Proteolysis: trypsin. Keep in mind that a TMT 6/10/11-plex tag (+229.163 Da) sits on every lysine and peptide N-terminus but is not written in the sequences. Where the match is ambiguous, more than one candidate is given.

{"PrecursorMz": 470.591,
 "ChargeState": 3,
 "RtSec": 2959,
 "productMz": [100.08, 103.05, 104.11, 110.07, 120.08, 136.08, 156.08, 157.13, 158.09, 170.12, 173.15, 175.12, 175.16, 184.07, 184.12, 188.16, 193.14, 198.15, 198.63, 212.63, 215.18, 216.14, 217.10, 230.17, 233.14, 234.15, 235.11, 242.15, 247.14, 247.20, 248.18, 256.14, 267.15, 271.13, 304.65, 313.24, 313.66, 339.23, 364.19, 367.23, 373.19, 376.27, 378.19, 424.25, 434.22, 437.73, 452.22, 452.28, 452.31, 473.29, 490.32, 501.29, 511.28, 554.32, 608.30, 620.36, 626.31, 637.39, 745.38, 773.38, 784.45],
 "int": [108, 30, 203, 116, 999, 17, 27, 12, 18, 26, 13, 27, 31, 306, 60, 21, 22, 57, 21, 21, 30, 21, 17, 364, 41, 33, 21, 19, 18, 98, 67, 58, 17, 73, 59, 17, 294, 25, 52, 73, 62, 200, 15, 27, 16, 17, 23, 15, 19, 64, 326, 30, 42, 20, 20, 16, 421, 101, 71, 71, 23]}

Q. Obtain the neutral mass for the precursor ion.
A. Neutral mass: 1408.751 Da; formula: (m/z − 1.00728) × 3.

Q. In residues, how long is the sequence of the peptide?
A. 8 residues long.

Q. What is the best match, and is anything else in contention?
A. HGSDFFNK
ID confidence: 0.99

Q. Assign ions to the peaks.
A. 110.07 imm H, 120.08 imm F, 184.12 b1²⁺, 212.63 b2²⁺, 230.17 intact tag, 247.14 b3-H2O²⁺, 256.14 b3²⁺, 304.65 b4-H2O²⁺, 313.66 b4²⁺, 339.23 a1, 367.23 b1, 376.27 y1, 378.19 b5-H2O²⁺, 424.25 b2, 473.29 y2-NH3, 490.32 y2, 511.28 b3, 608.30 b4-H2O, 620.36 y3-NH3, 626.31 b4, 637.39 y3, 745.38 a5, 773.38 b5, 784.45 y4

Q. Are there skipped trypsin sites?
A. None.

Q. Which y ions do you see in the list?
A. y1, y2, y3 and y4.